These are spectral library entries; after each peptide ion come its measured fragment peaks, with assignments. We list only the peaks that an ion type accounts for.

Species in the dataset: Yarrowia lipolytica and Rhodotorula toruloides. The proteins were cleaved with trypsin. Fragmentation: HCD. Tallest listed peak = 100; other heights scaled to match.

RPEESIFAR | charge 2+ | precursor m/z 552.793
120.080/22.49 = F immonium
157.107/18.56 = y1-H2O
158.091/5.83 = y1-NH3
173.127/45.10 = internal SI-CO
175.118/26.72 = y1
201.122/14.22 = internal SI
229.129/8.00 = y2-NH3
254.160/8.20 = b2
366.176/24.44 = b3-NH3
376.198/8.43 = y3-NH3
383.203/6.02 = b3
474.742/11.00 = y8 2+
512.246/6.46 = b4
543.788/59.55 = precursor-H2O 2+
544.281/100.00 = precursor-NH3 2+
593.340/10.49 = y5
599.279/4.20 = b5
684.370/4.04 = a6
712.361/17.70 = b6
722.381/13.20 = y6
851.421/10.45 = y7
859.428/19.83 = b7
902.475/8.99 = a8
930.468/21.18 = b8
931.451/4.54 = y8-NH3
948.478/50.73 = y8
Probability: 99%

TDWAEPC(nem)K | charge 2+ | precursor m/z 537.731
129.101/16.53 = y1-H2O
130.085/6.73 = y1-NH3
147.112/18.05 = y1
159.091/56.73 = W immonium
189.086/28.45 = a2
217.081/40.38 = b2
375.169/9.69 = y2
403.161/9.26 = b3
421.181/36.15 = y6-NH3 2+
429.694/14.64 = y6 2+
472.222/83.91 = y3
583.255/20.92 = y4-H2O
601.266/17.57 = y4
672.301/62.68 = y5
858.381/100.00 = y6
973.410/20.34 = y7
Probability: 99%

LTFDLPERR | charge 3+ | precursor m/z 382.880
112.086/1.92 = R-NH3 immonium
120.080/10.64 = F immonium
157.106/1.28 = y1-H2O
166.112/5.23 = y2 2+
175.118/13.44 = y1
187.143/17.35 = a2
197.128/1.03 = b2-H2O
215.138/7.28 = b2
221.127/14.04 = internal TF-CO
227.100/2.24 = internal PE
231.111/2.15 = internal TF-H2O
235.107/2.39 = internal FD-CO
249.122/3.90 = internal TF
263.102/6.21 = internal FD
270.647/4.18 = y4-NH3 2+
279.160/16.41 = y4 2+
313.208/2.03 = y2-H2O
314.192/1.73 = y2-NH3
326.697/1.17 = y5-H2O 2+
327.189/2.63 = y5-NH3 2+
331.219/11.30 = y2
335.702/100.00 = y5 2+
340.187/1.10 = internal LPE
346.137/1.05 = internal TFD-H2O
364.149/10.94 = internal TFD
376.185/1.61 = internal FDL
384.704/1.87 = y6-NH3 2+
393.216/14.59 = y6 2+
443.234/1.59 = y3-NH3
458.235/1.16 = y7-NH3 2+
460.261/1.53 = y3
466.750/65.53 = y7 2+
477.233/1.30 = b4
496.286/2.25 = internal LPER
508.269/5.73 = y8-H2O 2+
517.274/87.01 = y8 2+
540.288/16.17 = y4-NH3
557.313/10.55 = y4
653.370/5.36 = y5-NH3
670.396/3.17 = y5
768.397/8.93 = y6-NH3
785.426/3.55 = y6
915.462/1.14 = y7-NH3
Probability: 99%

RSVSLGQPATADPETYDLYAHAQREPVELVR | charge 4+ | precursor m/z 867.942
141.102/2.28 = internal PA-CO
169.097/4.09 = internal PA
175.119/2.45 = y1
186.086/1.81 = internal GQ
199.108/1.92 = internal PE-CO
227.103/3.36 = internal PE
252.135/5.68 = internal PAT-H2O
270.145/4.18 = internal PAT
288.118/1.88 = internal TAD
300.677/3.41 = b6 2+
364.704/2.20 = b7 2+
413.234/8.27 = b8 2+
430.243/3.23 = b4
448.751/2.18 = b9 2+
456.211/13.46 = internal PATAD
490.272/3.86 = b10-H2O 2+
499.279/4.71 = b10 2+
543.327/9.22 = b5
583.299/1.79 = b12-H2O 2+
600.347/6.86 = b6
700.414/5.79 = a7
702.891/4.63 = y12 2+
712.434/1.85 = y6
728.408/58.98 = b7
762.726/29.64 = y19 3+
784.425/5.69 = y13 2+
801.068/5.29 = y20 3+
840.968/11.00 = y14 2+
858.427/1.73 = y22 3+
863.444/5.21 = precursor-H2O 4+
863.697/3.88 = precursor-NH3 4+
896.498/9.17 = b9
898.479/9.94 = y15 2+
914.459/12.82 = y24 3+
980.011/12.74 = y16 2+
997.549/3.35 = b10
1030.537/18.96 = y17 2+
1068.579/4.23 = b11
1086.046/2.68 = y18-H2O 2+
1095.059/7.98 = y18 2+
1134.585/2.27 = y19-H2O 2+
1135.075/4.26 = y19-NH3 2+
1143.584/100.00 = y19 2+
1183.608/22.42 = b12
1201.099/19.43 = y20 2+
1236.619/16.27 = y21 2+
1287.139/20.18 = y22 2+
1322.654/4.40 = y23 2+
1371.186/9.74 = y24 2+
Probability: 99%

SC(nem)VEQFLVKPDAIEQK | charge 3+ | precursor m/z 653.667
120.080/3.45 = F immonium
129.102/8.11 = y1-H2O
147.112/3.20 = y1
215.138/2.56 = internal IE-CO
229.118/1.50 = internal VE
243.133/2.86 = internal IE
258.109/1.72 = internal EQ
258.145/2.56 = y2-NH3
275.172/4.58 = y2
276.136/2.15 = internal QF
288.101/30.64 = a2
316.096/34.59 = b2
357.175/3.78 = internal VEQ
386.206/1.68 = y3-H2O
387.167/2.70 = a3
400.711/4.24 = y7 2+
404.216/3.50 = y3
405.179/2.17 = internal EQF
415.165/3.81 = b3
464.758/8.39 = y8 2+
504.241/2.03 = internal VEQF
514.292/2.29 = y9 2+
570.834/4.28 = y10 2+
588.333/4.60 = y5
624.656/7.83 = y15 3+
644.369/12.72 = y11 2+
647.663/2.31 = precursor-H2O 3+
699.396/3.71 = y12-H2O 2+
708.396/17.60 = y12 2+
763.912/12.19 = y13-H2O 2+
764.403/2.25 = y13-NH3 2+
772.918/61.28 = y13 2+
800.413/25.73 = y7
813.940/3.63 = y14-NH3 2+
819.338/2.25 = b6
822.453/100.00 = y14 2+
928.506/10.83 = y8
936.480/4.79 = y15 2+
1027.574/9.25 = y9
1287.726/3.65 = y11
Probability: 99%

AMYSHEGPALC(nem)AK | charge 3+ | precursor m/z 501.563
110.070/8.07 = H immonium
129.101/4.79 = y1-H2O
130.085/3.35 = y1-NH3
136.075/14.39 = Y immonium
147.112/6.54 = y1
175.089/47.95 = a2
203.084/8.02 = b2
218.149/5.50 = y2
225.097/6.74 = internal SH
251.101/2.04 = internal YS
354.139/3.45 = internal SHE
364.193/4.88 = y6 2+
370.149/4.37 = internal YSH-H2O
388.160/6.70 = internal YSH
434.202/1.61 = y11 3+
446.205/10.55 = y3
477.883/2.37 = y12 3+
517.204/7.71 = internal YSHE
525.754/52.78 = y9 2+
559.288/5.49 = y4
560.270/2.12 = y10-H2O 2+
569.270/31.69 = y10 2+
630.326/3.37 = y5
641.797/10.79 = y11-H2O 2+
650.802/100.00 = y11 2+
707.318/1.60 = y12-H2O 2+
716.322/31.05 = y12 2+
727.379/8.98 = y6
776.305/2.04 = b7
784.400/29.17 = y7
895.431/3.14 = y8-H2O
913.442/21.17 = y8
1050.502/5.21 = y9
1137.542/4.18 = y10
Probability: 99%